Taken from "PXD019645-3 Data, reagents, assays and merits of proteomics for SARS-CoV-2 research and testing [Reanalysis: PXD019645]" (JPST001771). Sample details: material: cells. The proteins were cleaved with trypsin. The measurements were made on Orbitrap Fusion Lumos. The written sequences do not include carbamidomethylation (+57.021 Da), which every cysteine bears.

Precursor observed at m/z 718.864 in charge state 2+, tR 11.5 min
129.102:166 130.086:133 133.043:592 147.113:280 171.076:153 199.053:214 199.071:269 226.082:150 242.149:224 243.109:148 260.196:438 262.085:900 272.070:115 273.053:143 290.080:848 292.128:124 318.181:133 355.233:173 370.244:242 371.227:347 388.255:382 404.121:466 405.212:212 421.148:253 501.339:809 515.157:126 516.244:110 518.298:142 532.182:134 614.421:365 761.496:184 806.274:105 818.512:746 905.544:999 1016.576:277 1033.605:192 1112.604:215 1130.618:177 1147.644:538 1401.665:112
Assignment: CENQSGFILQLK (confident)
Explained intensity: 86%; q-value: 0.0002; Neutral mass: 1435.713 Da; Order taken from the database: C1-E2
Peak assignments: 147.113 y(1), 260.196 y(2), 388.255 y(3), 501.339 y(4), 614.421 y(5), 761.496 y(6), 818.512 y(7), 905.544 y(8), 1033.605 y(9), 1147.644 y(10), 290.080 b(2), 404.121 b(3), 532.182 b(4), 129.102 y(1)-H2O, 130.086 y(1)-NH3, 370.244 y(3)-H2O, 371.227 y(3)-NH3, 1016.576 y(9)-NH3, 1130.618 y(10)-NH3, 272.070 b(2)-H2O, 515.157 b(4)-NH3, 806.274 b(7)-NH3, 133.043 a(1), 262.085 a(2), 242.149 int. LQ, 243.109 int. NQ, 292.128 int. SGF, 318.181 int. GFI, 355.233 int. ILQ, 405.212 int. SGFI